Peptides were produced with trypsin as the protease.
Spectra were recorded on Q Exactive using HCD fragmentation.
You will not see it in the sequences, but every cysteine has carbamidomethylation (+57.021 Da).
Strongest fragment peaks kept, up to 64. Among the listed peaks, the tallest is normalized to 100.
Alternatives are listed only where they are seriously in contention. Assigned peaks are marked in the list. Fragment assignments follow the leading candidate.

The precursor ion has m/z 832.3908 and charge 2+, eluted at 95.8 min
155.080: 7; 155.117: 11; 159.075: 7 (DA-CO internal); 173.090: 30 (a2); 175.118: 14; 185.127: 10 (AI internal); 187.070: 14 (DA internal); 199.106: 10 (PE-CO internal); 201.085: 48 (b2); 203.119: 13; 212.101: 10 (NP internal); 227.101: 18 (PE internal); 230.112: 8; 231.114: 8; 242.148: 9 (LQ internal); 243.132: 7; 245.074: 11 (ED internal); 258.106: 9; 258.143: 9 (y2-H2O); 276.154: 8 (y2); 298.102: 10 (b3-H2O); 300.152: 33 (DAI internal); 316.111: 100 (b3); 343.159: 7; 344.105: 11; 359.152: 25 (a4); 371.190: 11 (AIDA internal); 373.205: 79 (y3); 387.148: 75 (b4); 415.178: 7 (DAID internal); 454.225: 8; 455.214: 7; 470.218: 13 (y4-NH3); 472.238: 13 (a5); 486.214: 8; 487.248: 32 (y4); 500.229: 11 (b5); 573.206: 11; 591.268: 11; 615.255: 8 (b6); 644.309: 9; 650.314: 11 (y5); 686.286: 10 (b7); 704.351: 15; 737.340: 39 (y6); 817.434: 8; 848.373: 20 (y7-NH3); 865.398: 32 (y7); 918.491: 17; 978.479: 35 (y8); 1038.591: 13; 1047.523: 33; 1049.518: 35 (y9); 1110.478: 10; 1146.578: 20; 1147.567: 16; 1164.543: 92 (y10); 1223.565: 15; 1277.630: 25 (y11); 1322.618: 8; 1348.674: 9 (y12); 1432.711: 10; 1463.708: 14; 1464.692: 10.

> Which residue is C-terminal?
Lysine, K.

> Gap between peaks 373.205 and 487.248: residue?
The residue matching the gap of 114.043 is asparagine (N), residue mass 114.043.

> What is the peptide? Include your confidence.
AEDAIDALQSYNPEK, probability 0.99